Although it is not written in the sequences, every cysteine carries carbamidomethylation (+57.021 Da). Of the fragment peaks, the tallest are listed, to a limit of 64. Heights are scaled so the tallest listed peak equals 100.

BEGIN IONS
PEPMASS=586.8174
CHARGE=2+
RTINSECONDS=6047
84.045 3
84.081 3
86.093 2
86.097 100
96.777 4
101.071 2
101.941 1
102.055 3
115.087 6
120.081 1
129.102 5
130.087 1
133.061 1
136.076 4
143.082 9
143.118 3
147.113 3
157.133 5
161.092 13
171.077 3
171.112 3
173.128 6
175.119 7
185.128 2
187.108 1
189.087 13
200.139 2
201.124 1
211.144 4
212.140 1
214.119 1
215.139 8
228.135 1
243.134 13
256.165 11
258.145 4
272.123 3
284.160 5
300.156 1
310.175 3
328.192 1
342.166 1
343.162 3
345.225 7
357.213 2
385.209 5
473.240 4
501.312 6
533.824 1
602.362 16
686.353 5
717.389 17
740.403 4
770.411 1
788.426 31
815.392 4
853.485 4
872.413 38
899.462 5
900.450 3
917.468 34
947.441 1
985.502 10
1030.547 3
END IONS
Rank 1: AAIEADTGVGLR
Confidence: 0.99
Explained intensity: 65% | Bond coverage: 8 of 11 | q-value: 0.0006
Peak labels: {"imm(E-H2O)": 84.045, "imm(L/I)": 86.097, "imm(E)": 102.055, "a2": 115.087, "b2": 143.082, "int(GL-CO)": 143.118, "int(AI-CO)": 157.133, "int(GL)": 171.112, "y1": 175.119, "int(AI)": 185.128, "int(GVG)": 214.119, "int(IE-CO)": 215.139, "int(IE)": 243.134, "b3": 256.165, "int(TGV)": 258.145, "y3": 345.225, "a4": 357.213, "b4": 385.209, "y5": 501.312, "y6": 602.362, "y7": 717.389, "y8-H2O": 770.411, "y8": 788.426, "y9-H2O": 899.462, "y9-NH3": 900.450, "y9": 917.468, "y10": 1030.547}

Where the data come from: Recorded for this sample: organism: Synechococcus; treatment: cyanophage infection. The peptides result from digestion with trypsin. The peptide ions were fragmented by HCD; the mass spectrometer was Q Exactive.